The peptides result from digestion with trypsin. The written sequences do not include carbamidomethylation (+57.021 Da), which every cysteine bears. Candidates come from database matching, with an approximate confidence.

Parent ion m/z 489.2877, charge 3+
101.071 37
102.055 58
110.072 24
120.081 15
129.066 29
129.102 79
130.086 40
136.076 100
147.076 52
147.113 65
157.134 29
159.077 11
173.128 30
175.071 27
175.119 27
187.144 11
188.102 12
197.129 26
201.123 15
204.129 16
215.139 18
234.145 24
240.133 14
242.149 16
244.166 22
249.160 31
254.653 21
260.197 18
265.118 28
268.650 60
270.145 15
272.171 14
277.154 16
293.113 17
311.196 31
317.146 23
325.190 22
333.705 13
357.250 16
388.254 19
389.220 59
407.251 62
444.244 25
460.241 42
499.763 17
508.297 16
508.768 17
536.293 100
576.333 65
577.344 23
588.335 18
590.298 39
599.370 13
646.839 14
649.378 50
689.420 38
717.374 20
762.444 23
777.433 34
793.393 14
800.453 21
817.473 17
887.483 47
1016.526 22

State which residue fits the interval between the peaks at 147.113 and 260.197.
They sit 113.084 apart, and that matches leucine or isoleucine (L/I) (residue mass 113.084).

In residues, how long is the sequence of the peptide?
13 residues in total.

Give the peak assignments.
y1 at 147.113 | y2 at 260.197 | y4 at 388.254 | y6 at 576.333 | y7 at 689.420 | y8 at 817.473 | b3 at 407.251 | b3++ at 204.129 | b4 at 536.293 | b4++ at 268.650 | b5 at 649.378 | b5++ at 325.190 | b6 at 777.433 | b6++ at 389.220 | y1-H2O at 129.102 | y1-NH3 at 130.086 | y8-NH3 at 800.453 | a4 at 508.297 | int. GAI at 242.149 | int. STGA at 317.146 | Imm-Q at 101.071 | Imm-E at 102.055 | Imm-H at 110.072

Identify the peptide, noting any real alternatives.
RLHEIQISTGAIK (0.99)